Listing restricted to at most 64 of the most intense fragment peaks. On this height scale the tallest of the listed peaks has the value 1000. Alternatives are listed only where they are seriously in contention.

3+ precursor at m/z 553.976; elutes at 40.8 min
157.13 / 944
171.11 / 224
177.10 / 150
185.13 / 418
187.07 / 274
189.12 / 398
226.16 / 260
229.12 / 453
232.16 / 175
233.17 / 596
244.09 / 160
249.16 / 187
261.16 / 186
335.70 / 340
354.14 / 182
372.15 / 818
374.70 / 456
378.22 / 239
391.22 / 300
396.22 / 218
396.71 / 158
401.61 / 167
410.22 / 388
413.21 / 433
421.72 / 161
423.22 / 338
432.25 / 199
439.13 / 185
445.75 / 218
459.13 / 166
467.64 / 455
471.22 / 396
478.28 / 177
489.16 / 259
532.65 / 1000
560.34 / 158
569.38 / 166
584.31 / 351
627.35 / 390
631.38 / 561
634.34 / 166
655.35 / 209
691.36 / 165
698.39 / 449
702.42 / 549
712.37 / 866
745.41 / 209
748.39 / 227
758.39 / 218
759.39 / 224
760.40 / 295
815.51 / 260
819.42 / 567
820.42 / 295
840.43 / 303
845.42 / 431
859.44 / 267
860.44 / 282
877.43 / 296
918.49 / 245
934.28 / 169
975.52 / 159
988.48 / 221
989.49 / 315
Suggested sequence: GLEREIM[+15.9949]LAAKKGLD
Estimated confidence: 90%
Mods: oxidation on M7
Formula: C71H126N20O23S
Share of listed intensity explained: 23%
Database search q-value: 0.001
From protein: Cytochrome c oxidase subunit 5B, mitochondrial (COX5B, P10606)
Location: 46-60
Observed mass: 1658.906 Da
What each peak is:
171.11,b2
229.12,y2-H2O
423.22,b7++
432.25,y4
532.65,parent-CH4SO+++
560.34,y5
631.38,y6
698.39,b6
702.42,y7
745.41,y13++
815.51,y8
845.42,b7

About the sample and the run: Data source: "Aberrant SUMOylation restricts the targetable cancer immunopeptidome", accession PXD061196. The sample under study is from Homo sapiens. Cells lysed in 1% CHAPS; HLA-A/B/C complexes immunopurified with W6/32 antibody, peptides eluted with 1% TFA, C18 desalted; nano-LC-MS/MS data-dependent acquisition on Orbitrap, unspecific Byonic search with netMHCpan binding assignment. Recorded for this sample: strain: Karpas-1106P; material: cells (cell line); health: primary mediastinal large B-cell lymphoma; extract: HLA class-I bound peptides (W6/32 immunopurification). Peptides analyzed as is, no protease digest. Recorded with HCD fragmentation (instrument: Q Exactive).